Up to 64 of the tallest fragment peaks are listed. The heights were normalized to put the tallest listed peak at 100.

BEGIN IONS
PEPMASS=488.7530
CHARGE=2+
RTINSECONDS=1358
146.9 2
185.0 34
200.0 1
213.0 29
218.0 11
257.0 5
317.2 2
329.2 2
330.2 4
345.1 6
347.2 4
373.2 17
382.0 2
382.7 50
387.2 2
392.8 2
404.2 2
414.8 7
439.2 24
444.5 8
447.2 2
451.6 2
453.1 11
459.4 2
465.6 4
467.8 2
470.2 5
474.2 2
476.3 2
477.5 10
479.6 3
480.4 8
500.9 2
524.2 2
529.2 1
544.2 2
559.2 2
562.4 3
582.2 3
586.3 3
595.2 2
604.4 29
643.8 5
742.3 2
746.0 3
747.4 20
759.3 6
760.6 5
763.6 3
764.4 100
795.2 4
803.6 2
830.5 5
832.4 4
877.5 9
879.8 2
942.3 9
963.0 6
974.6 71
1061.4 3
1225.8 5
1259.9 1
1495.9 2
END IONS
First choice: VLC[Carbamidomethyl]QEEAK
Confidence: very strong, 99%
Monoisotopic mass: 975.4695 Da; Error: +22.4 ppm; Share of listed intensity explained: 54%; Cleavages seen: 7 of 7; Protein: Rubrerythrin domain-containing protein (dnm_056420, A0A975BQ45); Observed mass: 975.491 Da; Stretches of unproven order: none
Fragment annotation:
185.0	a2
329.2	y3-H2O
330.2	y3-NH3
345.1	a3
347.2	y3
373.2	b3
382.7	y6++
439.2	y7++
476.3	y4
586.3	y5-H2O
604.4	y5
742.3	b6-NH3
747.4	y6-NH3
759.3	b6
764.4	y6
830.5	b7
877.5	y7

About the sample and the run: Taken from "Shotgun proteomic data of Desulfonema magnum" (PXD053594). The sample derives from Desulfonema magnum str. Montpellier. Sample details: material: cells; medium: butyrate; extract: whole-cell lysate, in-solution tryptic digest (shotgun). Proteins were proteolysed with trypsin. Instrument = Bruker Daltonics amaZon series. Fragment m/z values are accurate only to about 0.5.